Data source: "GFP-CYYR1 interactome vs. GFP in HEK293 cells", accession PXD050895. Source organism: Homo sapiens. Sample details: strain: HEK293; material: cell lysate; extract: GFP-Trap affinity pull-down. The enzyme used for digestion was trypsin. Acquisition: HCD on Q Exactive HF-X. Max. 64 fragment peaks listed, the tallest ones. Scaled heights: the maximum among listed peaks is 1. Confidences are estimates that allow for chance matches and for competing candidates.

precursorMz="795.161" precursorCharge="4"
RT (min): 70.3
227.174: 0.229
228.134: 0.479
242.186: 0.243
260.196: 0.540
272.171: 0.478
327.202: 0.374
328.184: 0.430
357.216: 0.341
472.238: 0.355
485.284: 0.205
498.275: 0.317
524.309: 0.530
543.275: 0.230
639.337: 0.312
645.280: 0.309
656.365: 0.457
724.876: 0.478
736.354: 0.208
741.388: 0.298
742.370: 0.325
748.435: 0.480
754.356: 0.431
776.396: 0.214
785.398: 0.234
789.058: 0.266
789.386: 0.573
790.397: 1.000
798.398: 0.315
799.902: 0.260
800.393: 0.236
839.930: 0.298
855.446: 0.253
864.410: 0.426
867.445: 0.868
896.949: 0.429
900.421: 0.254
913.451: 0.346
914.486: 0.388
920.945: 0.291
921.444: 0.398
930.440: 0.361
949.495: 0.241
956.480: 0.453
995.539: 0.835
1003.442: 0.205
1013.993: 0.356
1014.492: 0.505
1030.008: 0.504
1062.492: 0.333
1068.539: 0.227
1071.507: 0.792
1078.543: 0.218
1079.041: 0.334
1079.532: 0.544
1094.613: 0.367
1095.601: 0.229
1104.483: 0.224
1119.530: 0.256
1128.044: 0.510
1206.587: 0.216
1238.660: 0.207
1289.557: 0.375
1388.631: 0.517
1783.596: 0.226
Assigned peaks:
328.18  b3
724.88  y13^2+
741.39  b14-18^2+
748.44  y6
790.40  y14^2+
839.93  y15^2+
896.95  y16^2+
913.45  b18-18^2+
949.50  y8
1068.54  b10
1206.59  y10
1238.66  b12
ID: VVELPKTDEGLGFNVMGGKEQNSPIYISR
Probability: 0.90
Runners-up: none
Elemental formula: C140H225N37O45S
Calculated mass: 3176.6176 Da
Bonds covered: 10 of 28
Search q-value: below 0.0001
Protein: Protein lin-7 homolog A (LIN7A, O14910)
Protein positions: 108-136